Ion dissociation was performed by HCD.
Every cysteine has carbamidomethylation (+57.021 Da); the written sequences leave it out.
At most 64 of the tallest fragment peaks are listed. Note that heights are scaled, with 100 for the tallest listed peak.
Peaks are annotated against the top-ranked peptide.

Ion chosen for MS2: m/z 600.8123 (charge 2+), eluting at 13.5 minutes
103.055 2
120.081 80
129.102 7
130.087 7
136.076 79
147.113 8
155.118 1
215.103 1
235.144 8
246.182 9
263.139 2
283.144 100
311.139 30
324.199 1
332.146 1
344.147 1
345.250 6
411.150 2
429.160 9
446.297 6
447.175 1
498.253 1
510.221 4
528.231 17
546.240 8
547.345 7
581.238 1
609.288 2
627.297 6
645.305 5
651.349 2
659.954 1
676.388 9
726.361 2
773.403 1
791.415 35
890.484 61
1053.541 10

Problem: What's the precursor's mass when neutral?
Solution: (m/z − 1.00728) × 2 = 1199.610 Da.

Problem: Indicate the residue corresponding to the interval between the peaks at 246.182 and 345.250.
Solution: The distance between the peaks is 99.068, which fits the residue mass of valine (V), 99.068.

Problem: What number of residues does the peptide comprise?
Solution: It has 10 residues.

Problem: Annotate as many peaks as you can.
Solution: 120.081 -> immonium F, 129.102 -> y1-H2O, 130.087 -> y1-NH3, 136.076 -> immonium Y, 147.113 -> y1, 215.103 -> int. VD, 235.144 -> int. YV-CO, 246.182 -> y2, 263.139 -> int. YV, 283.144 -> a2, 311.139 -> b2, 332.146 -> int. ETT, 344.147 -> int. VDE, 345.250 -> y3, 446.297 -> y4, 447.175 -> int. DETT, 547.345 -> y5, 676.388 -> y6, 773.403 -> y7-H2O, 791.415 -> y7, 890.484 -> y8, 1053.541 -> y9

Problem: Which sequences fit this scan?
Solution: FYVDETTVVK, 0.99

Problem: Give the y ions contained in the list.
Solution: y1, y2, y3, y4, y5, y6, y7, y8 and y9.